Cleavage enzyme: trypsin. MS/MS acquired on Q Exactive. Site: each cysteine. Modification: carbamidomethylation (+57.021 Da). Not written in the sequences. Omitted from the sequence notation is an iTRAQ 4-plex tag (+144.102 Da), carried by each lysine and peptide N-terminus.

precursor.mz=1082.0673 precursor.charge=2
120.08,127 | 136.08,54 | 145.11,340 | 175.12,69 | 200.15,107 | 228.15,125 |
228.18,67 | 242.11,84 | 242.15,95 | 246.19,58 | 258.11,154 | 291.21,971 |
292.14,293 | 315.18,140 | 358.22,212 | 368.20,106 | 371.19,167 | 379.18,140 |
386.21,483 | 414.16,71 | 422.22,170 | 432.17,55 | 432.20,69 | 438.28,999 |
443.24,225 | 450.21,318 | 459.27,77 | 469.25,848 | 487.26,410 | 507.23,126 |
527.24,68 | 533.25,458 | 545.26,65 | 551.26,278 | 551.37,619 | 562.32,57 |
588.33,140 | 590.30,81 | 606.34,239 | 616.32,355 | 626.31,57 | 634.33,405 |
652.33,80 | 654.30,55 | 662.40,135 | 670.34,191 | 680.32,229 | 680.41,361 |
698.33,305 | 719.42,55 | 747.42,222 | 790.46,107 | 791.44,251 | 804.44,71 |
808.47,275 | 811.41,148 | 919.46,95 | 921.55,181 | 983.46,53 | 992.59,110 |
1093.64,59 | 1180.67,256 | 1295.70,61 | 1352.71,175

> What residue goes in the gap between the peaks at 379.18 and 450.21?
They sit 71.03 apart, and that matches alanine (A) (residue mass 71.04).

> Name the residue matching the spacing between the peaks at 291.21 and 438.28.
The spacing of 147.07 matches phenylalanine (F), whose residue mass is 147.07.

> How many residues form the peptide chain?
Length: 17 residues.

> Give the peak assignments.
120.08  immonium F
145.11  whole tag
242.15  int IQ
258.11  int QE
291.21  y1
292.14  b1
315.18  b2-CH4SO
371.19  int IQE
379.18  b2
386.21  b3-CH4SO
422.22  a3
432.20  b3-H2O
438.28  y2
450.21  b3
487.26  b4-CH4SO
533.25  b4-H2O
551.26  b4
551.37  y3
634.33  b5-CH4SO
662.40  y4-H2O
670.34  a5
680.32  b5-H2O
680.41  y4
698.33  b5
747.42  b6-CH4SO
790.46  y5-H2O
791.44  y5-NH3
804.44  b7-CH4SO
808.47  y5
811.41  b6
919.46  b8-CH4SO
921.55  y6
983.46  b8
992.59  y7
1093.64  y8
1180.67  y9
1295.70  y10
1352.71  y11

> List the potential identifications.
{"M[Oxidation]SATFIGN[Deamidated]STAIQELFK": "99%"}

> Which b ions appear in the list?
b1, b2, b3, b4, b5, b6 and b8.

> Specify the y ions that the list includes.
y1, y2, y3, y4, y5, y6, y7, y8, y9, y10 and y11.

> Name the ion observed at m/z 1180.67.
That peak, m/z 1180.67, is y9: the last 9 residues (STAIQELFK), charge 1+.